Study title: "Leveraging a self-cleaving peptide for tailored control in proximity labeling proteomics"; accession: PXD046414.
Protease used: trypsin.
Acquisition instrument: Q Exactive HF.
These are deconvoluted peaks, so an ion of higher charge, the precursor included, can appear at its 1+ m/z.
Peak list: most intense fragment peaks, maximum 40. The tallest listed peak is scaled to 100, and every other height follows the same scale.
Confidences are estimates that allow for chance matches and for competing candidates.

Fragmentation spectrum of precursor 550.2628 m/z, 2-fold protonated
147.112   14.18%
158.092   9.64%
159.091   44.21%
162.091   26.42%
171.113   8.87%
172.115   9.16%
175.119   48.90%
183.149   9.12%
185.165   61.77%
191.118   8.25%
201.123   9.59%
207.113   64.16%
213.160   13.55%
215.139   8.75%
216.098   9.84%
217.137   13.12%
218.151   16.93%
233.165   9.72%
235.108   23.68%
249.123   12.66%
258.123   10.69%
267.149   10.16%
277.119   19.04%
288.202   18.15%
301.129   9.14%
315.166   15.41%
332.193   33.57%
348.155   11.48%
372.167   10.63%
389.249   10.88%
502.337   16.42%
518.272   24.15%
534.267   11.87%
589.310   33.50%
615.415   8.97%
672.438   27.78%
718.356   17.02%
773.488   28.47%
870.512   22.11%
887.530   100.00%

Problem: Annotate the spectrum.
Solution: 147.112 -> y(1) | 218.151 -> y(2) | 332.193 -> y(3) | 518.272 -> y(4) | 589.310 -> y(5) | 718.356 -> y(6) | 235.108 -> b(2) | 201.123 -> y(2)-17 | 315.166 -> y(3)-17 | 207.113 -> a(2) | 348.155 -> internal-FEA | 372.167 -> internal-AWN | 159.091 -> W immonium

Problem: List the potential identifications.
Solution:
1. FSFEAWNAK [firm]

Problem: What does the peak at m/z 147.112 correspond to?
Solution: The peak at m/z 147.112 belongs to y(1), i.e. the last residue (K), charge 1+.

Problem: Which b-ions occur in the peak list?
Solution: b2.

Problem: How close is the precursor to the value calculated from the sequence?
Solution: Theory gives m/z 550.2640; the error is then -2.2 ppm.

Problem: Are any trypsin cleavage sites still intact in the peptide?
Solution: No.